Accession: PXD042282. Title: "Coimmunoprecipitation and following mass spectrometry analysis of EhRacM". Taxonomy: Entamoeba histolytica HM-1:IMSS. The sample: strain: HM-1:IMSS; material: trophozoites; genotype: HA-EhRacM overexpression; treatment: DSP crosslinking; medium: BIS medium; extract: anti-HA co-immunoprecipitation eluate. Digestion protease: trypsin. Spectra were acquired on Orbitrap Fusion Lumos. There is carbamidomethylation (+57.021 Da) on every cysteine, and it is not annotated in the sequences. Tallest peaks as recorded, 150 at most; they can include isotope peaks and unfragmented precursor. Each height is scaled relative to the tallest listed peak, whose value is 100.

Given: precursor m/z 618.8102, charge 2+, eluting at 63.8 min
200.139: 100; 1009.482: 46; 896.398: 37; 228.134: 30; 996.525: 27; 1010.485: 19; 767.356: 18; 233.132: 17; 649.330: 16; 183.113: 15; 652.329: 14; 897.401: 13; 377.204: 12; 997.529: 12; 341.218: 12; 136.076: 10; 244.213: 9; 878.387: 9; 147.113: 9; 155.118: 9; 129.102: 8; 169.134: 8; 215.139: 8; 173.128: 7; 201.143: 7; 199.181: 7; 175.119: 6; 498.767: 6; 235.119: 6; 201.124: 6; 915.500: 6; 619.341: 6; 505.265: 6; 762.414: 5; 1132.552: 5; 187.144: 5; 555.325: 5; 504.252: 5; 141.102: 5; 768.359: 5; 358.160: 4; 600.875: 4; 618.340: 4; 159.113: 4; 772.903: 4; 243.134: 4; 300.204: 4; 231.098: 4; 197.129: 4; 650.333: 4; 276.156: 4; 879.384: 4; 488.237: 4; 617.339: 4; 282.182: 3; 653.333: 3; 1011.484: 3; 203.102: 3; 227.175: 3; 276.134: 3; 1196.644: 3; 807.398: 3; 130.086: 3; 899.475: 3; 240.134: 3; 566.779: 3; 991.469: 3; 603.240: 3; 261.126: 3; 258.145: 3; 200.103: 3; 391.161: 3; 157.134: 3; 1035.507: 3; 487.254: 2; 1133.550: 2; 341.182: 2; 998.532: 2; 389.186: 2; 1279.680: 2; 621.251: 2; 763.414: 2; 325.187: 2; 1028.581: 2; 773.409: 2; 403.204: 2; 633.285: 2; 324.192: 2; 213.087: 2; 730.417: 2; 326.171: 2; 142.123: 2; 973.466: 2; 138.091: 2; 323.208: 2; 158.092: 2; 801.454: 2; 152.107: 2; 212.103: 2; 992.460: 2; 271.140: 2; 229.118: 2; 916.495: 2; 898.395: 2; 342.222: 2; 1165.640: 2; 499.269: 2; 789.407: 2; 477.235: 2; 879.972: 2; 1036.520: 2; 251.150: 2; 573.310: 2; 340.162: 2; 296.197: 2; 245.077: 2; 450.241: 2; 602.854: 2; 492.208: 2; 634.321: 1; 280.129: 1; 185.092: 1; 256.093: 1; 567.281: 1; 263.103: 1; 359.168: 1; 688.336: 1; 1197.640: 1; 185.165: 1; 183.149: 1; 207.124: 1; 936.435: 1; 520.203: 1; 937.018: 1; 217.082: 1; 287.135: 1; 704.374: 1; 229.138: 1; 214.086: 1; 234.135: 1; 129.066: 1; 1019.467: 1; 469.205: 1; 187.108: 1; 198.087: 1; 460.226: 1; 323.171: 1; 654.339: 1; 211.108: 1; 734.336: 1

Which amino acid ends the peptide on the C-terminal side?
K = lysine.

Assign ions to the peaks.
m/z 147.113: y1 +K
m/z 276.156: y2 +E
m/z 377.204: y3 +T
m/z 505.265: y4 +Q
m/z 652.329: y5 +F
m/z 767.356: y6 +D
m/z 896.398: y7 +E
m/z 1009.482: y8 +L
m/z 228.134: b2 +NL
m/z 341.218: b3 +L
m/z 129.102: y1-H2O
m/z 130.086: y1-NH3
m/z 258.145: y2-H2O
m/z 487.254: y4-H2O
m/z 488.237: y4-NH3
m/z 634.321: y5-H2O
m/z 878.387: y7-H2O
m/z 991.469: y8-H2O
m/z 992.460: y8-NH3
m/z 211.108: b2-NH3
m/z 323.208: b3-H2O
m/z 324.192: b3-NH3
m/z 200.139: a2
m/z 199.181: internal LL-CO
m/z 203.102: internal TE-CO
m/z 213.087: internal TE-H2O
m/z 215.139: internal LE-CO
m/z 217.082: internal ED-CO
m/z 227.175: internal LL
m/z 231.098: internal TE
m/z 243.134: internal LE
m/z 245.077: internal ED
m/z 263.103: internal DF
m/z 276.134: internal FQ
m/z 358.160: internal LED
m/z 391.161: internal DFQ
m/z 492.208: internal DFQT
m/z 520.203: internal EDFQ
m/z 201.143: a2 isotope
m/z 229.138: b2 isotope
m/z 342.222: b3 isotope
m/z 653.333: y5 isotope
m/z 654.339: y5 2nd isotope
m/z 768.359: y6 isotope
m/z 879.384: y7-H2O isotope
m/z 897.401: y7 isotope
m/z 1010.485: y8 isotope
m/z 1011.484: y8 2nd isotope

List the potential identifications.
{"NLLEDFQTEK": "firm, 99%"}
Probable second peptide in the scan: M[Oxidation]IQAAQSIPHLPTFER (3+, m/z 618.99): y1 175.119, b2 261.126, b3 389.186, b4 460.226, y5 649.330, y6 762.414, y7 899.475, y8 996.525, y10 1196.644